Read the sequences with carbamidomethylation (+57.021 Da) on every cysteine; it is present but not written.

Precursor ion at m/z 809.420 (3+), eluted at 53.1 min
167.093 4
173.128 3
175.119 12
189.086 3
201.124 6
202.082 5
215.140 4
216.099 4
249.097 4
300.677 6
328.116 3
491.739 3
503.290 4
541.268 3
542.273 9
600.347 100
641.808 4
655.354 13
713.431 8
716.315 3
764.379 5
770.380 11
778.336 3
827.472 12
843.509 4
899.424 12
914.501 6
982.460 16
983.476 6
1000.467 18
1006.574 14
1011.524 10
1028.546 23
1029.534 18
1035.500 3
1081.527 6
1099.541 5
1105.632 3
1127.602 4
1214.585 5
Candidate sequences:
  (ac)-EKHQLYIDETVNSNIPTNLR, 0.90
Modified residues: acetylation on the N-terminus; Molecular formula: C105H168N30O36; Share of listed intensity explained: 56%; Bonds covered: 8 of 19; Organism: Homo sapiens; Order not shown by the fragments: E1-T10, T17-L19
Marked peaks:
173.128	int(TV-CO)
175.119	y1
201.124	int(TV)
202.082	int(NS)
216.099	int(TN)
300.677	y5++
503.290	y4
542.273	int(HQLY)
600.347	y5
641.808	b10-NH3++
713.431	y6
827.472	y7
914.501	y8
1011.524	y9-NH3
1028.546	y9
1127.602	y10

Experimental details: Sample species: Homo sapiens. For these spectra the fragmentation method was HCD.